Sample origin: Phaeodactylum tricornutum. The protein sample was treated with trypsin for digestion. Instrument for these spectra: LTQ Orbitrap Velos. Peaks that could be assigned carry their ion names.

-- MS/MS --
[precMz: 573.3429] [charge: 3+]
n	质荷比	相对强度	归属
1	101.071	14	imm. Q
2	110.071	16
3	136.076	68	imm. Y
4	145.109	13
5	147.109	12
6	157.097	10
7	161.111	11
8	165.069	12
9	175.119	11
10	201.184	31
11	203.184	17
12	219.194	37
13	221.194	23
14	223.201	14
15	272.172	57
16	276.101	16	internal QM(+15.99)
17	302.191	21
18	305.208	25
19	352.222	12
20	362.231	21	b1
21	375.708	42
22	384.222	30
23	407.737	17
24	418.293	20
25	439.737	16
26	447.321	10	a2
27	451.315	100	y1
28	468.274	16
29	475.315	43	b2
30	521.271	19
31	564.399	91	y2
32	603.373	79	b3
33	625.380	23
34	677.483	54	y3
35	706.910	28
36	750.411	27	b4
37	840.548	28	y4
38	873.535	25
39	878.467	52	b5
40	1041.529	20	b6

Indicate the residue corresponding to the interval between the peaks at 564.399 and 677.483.
The interval measures 113.084 and matches leucine or isoleucine (L/I), residue mass 113.084.

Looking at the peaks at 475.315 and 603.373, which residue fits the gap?
A residue mass of 128.059, that of glutamine (Q), matches the observed gap of 128.058.

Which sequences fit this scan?
1) (+304.21)-GLQM(+15.99)QYLLK(+304.21) 0.99

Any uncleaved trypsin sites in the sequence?
No missed sites.

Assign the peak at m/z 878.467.
m/z: 878.467 | Ion: b5 | Description: the first 5 residues (GLQMQ), charge 1+

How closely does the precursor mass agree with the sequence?
m/z (calc) = 573.3425; error = +0.6 ppm.